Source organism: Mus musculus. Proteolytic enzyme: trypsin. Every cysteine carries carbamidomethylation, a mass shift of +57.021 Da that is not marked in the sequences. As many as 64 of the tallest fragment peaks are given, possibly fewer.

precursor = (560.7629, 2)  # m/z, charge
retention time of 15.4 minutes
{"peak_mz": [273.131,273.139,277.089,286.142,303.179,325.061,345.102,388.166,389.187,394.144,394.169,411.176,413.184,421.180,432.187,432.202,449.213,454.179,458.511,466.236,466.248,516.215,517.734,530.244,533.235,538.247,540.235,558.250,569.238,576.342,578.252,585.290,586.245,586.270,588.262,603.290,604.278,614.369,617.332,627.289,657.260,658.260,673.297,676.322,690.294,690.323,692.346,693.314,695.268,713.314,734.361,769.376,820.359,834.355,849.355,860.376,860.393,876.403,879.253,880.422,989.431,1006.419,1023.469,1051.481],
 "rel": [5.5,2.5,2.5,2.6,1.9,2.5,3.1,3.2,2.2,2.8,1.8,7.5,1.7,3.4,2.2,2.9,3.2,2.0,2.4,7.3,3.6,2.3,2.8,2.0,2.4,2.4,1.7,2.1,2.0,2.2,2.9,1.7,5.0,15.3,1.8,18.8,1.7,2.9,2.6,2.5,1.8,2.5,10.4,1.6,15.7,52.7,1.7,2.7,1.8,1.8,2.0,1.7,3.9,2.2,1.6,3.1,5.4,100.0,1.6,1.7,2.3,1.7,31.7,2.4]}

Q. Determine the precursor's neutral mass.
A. Applying (m/z − 1.00728) × 2 yields 1119.511 Da.

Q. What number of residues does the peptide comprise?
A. A total of 8 residues.

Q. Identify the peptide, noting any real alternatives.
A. PFWSHYQR (confidence 0.99)

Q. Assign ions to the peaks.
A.
876.40 y(6)
690.32 y(5)
1023.47 y(7)
603.29 y(4)
586.27 y(4)-NH3
673.30 y(5)-NH3
411.18 int(WSH)
466.24 y(3)
421.18 int(FWS)
449.21 y(3)-NH3
516.22 int(SHYQ)

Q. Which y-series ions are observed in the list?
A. y3, y4, y5, y6 and y7.

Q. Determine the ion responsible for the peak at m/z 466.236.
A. m/z: 466.236 | Ion: y(3) | Description: the last 3 residues (YQR), charge 1+